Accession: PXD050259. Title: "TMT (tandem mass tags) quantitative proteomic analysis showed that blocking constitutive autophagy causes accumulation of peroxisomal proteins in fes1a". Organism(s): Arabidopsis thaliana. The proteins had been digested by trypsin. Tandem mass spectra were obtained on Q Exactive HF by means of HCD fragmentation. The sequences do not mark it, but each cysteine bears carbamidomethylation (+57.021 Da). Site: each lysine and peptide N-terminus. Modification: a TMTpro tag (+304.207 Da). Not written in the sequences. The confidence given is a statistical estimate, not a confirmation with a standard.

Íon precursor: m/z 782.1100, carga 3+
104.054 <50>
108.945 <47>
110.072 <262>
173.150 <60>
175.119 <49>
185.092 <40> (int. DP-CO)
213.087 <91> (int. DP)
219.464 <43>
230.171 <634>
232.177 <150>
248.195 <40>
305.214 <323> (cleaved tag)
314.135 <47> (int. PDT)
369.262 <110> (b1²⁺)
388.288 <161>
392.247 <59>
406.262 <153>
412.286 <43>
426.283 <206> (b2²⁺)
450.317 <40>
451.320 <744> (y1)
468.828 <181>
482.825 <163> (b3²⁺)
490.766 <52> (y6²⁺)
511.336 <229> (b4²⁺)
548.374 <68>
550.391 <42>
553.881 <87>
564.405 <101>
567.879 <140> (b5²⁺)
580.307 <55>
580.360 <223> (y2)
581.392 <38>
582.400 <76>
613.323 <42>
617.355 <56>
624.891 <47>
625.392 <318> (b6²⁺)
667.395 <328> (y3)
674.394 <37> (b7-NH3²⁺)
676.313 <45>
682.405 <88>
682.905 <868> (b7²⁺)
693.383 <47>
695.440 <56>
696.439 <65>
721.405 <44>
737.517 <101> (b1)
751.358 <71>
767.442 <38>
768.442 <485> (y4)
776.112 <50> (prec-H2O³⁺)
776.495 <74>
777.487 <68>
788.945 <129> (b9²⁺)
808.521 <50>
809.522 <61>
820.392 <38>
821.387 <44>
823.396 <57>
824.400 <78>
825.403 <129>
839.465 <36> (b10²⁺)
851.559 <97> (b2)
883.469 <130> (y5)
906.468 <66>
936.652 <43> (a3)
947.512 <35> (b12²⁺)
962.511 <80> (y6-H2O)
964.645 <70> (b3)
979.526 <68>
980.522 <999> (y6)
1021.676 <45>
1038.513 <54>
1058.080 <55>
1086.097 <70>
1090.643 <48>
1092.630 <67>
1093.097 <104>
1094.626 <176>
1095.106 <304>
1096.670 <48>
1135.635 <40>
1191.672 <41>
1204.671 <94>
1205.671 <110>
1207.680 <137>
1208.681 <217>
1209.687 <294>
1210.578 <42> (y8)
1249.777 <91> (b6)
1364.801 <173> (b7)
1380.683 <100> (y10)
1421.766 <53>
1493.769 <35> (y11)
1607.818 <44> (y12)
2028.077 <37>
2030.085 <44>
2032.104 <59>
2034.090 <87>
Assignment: KNIGLDDPDTSEK (0.99)
Modifications: only the fixed ones
Intensity explained: 53%
Bonds covered: 12 of 12
Observed mass: 2343.308 Da